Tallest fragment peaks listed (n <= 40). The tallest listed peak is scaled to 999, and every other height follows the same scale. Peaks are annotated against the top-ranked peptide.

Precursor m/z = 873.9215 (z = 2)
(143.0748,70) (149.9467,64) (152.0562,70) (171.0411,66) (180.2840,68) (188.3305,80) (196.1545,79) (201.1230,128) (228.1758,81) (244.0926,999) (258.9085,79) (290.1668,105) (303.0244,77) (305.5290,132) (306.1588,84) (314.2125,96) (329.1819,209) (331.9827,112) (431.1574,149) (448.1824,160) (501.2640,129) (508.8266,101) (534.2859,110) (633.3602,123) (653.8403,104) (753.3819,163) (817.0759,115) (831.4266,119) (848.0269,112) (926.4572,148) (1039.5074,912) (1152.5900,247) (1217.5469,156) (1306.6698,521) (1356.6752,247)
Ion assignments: 244.09: b2, 1039.51: y9, 1152.59: y10, 1356.68: y12, 448.18: b4, 431.16: b4-NH3, 633.36: y6, 534.29: y5
Top hit: DQFGFINYEVGDSKK
ID confidence: 99%
Next best: n/a
Mods: none
Formula: C79H115N19O26
Error: +1.4 ppm
Bond coverage: 7 of 14
Observed mass: 1745.828 Da

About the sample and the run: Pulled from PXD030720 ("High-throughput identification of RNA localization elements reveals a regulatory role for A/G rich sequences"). Species: Mus musculus. Recorded for this sample: material: RNA pull-down eluate from differentiated neuronal cell lysate; extract: desthiobiotinylated RNA affinity purification. Enzyme used for proteolysis: trypsin. Instrument = Q Exactive HF. Note that fragments of known charge are reported as if singly charged.